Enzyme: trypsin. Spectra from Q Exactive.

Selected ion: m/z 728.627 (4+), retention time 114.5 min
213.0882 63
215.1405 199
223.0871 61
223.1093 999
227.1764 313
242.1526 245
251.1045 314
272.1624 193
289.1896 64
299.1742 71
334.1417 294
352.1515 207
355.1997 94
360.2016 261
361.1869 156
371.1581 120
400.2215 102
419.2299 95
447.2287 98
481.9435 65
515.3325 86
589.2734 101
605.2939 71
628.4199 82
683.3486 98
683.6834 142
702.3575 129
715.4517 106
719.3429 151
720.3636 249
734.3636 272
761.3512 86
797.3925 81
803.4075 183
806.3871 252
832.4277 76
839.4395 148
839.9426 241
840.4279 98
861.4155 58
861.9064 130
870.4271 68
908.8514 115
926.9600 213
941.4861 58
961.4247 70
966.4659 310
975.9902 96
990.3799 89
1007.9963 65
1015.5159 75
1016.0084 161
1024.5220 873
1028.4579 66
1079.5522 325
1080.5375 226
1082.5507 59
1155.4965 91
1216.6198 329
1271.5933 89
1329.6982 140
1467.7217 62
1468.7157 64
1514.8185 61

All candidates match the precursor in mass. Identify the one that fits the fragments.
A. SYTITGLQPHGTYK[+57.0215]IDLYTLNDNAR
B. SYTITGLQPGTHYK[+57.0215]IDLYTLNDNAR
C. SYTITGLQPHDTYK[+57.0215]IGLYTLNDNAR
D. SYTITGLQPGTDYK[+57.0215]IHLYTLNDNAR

D
Totals of matched b and y ions: 11 for A, 11 for B, 11 for C and 15 for D.

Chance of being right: 85%
Fragment ions:
215.1405 internal TI
223.1093 a2
242.1526 internal LQ
251.1045 b2
272.1624 internal ITG
299.1742 internal GLQ
334.1417 b3-H2O
352.1515 b3
360.2016 y3
371.1581 internal PGTD
400.2215 internal TGLQ
447.2287 b4-H2O
589.2734 y5
605.2939 b6-H2O
683.3486 y17³⁺
683.6834 y17³⁺ M+1
702.3575 y6
719.3429 internal PGTDYK[+57.0215]
803.4075 y7
839.4395 y13²⁺
839.9426 y13²⁺ M+1
966.4659 y8
975.9902 y16²⁺
1015.5159 y17-H2O²⁺
1016.0084 y17-NH3²⁺
1024.5220 y17²⁺
1079.5522 y9
1216.6198 y10
1329.6982 y11
1514.8185 y12